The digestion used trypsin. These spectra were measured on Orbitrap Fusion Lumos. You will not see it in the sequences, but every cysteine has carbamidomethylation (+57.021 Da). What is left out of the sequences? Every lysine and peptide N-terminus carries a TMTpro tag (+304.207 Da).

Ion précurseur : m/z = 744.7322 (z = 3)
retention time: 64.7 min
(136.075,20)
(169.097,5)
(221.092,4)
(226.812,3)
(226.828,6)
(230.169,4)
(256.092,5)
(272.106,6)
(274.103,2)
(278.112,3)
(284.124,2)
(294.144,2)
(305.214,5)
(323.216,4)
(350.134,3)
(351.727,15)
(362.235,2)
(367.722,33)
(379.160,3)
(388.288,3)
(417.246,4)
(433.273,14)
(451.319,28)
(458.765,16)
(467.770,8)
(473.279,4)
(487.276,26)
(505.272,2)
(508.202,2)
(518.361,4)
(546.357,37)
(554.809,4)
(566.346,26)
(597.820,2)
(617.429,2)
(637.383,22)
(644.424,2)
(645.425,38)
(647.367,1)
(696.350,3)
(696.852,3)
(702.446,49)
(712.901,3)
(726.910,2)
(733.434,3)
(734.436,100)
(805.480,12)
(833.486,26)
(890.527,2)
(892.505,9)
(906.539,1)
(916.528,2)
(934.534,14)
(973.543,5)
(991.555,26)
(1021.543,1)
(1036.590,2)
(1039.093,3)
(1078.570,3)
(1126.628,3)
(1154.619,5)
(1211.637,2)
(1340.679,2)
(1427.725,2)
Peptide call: GAIVGMTGYGESAPADK (confident, 99%)
Mods: only the fixed ones | Molecular formula: C85[13C]14H160N20[15N]4O31S | Monoisotopic mass: 2231.1753 Da | Mass error: -0.2 ppm | Intensity explained: 79% | Backbone bonds with an ion: 16 of 16 | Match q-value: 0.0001 | Measured neutral mass: 2231.175 Da
Ions assigned:
(136.075,20) "immonium Y"
(169.097,5) "internal AP"
(221.092,4) "internal GY"
(226.812,3) "none"
(226.828,6) "none"
(230.169,4) "none"
(256.092,5) "internal GES-H2O"
(272.106,6) "none"
(274.103,2) "internal GES"
(278.112,3) "internal GYG"
(284.124,2) "internal PAD"
(294.144,2) "none"
(305.214,5) "tag ion"
(323.216,4) "none"
(350.134,3) "internal YGE"
(351.727,15) "none"
(362.235,2) "b1"
(367.722,33) "y4^2"
(379.160,3) "internal TGYG"
(388.288,3) "none"
(417.246,4) "none"
(433.273,14) "b2"
(451.319,28) "y1"
(458.765,16) "none"
(467.770,8) "none"
(473.279,4) "none"
(487.276,26) "none"
(505.272,2) "none"
(508.202,2) "none"
(518.361,4) "a3"
(546.357,37) "b3"
(554.809,4) "none"
(566.346,26) "y2"
(597.820,2) "none"
(617.429,2) "a4"
(637.383,22) "y3"
(644.424,2) "none"
(645.425,38) "b4"
(647.367,1) "none"
(696.350,3) "none"
(696.852,3) "none"
(702.446,49) "b5"
(712.901,3) "none"
(726.910,2) "none"
(733.434,3) "none"
(734.436,100) "y4"
(805.480,12) "y5"
(833.486,26) "b6"
(890.527,2) "none"
(892.505,9) "y6"
(906.539,1) "a7"
(916.528,2) "b7-H2O"
(934.534,14) "b7"
(973.543,5) "b8-H2O"
(991.555,26) "b8"
(1021.543,1) "y7"
(1036.590,2) "none"
(1039.093,3) "none"
(1078.570,3) "y8"
(1126.628,3) "a9"
(1154.619,5) "b9"
(1211.637,2) "b10"
(1340.679,2) "b11"
(1427.725,2) "b12"